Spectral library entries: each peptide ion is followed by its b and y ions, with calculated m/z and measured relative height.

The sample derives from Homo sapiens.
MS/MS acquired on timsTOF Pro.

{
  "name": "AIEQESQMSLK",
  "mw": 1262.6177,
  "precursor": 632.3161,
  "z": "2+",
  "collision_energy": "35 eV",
  "msms": [[1079.504, 102, "y9"], [950.461, 738, "y8"], [822.403, 102, "y7"], [693.360, 409, "y6"], [606.328, 908, "y5"], [478.269, 999, "y4"], [442.230, 715, "b4"], [347.229, 670, "y3"]]
}

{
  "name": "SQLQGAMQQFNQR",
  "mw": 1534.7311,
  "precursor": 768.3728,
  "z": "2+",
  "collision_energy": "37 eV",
  "msms": [[1320.648, 138, "y11"], [1207.564, 364, "y10"], [1119.525, 205, "b10"], [1079.505, 234, "y9"], [951.447, 351, "y7"], [820.406, 339, "y6"], [716.340, 339, "b7"], [692.347, 171, "y5"], [585.299, 401, "b6"], [564.289, 196, "y4"], [514.262, 309, "b5"], [457.241, 330, "b4"], [417.220, 999, "y3"], [329.182, 451, "b3"], [216.098, 268, "b2"]]
}

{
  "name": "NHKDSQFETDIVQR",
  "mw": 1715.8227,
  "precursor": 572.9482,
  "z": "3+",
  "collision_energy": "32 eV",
  "msms": [[1337.633, 150, "y11"], [1135.574, 438, "y9"], [1007.516, 452, "y8"], [986.433, 178, "b8"], [860.447, 678, "y7"], [857.390, 308, "b7"], [731.405, 595, "y6"], [710.322, 500, "b6"], [630.357, 999, "y5"], [601.757, 691, "b10++"], [515.330, 424, "y4"], [495.231, 493, "b4"], [493.720, 773, "b8++"], [402.246, 903, "y3"], [303.178, 513, "y2"], [252.109, 568, "b2"]]
}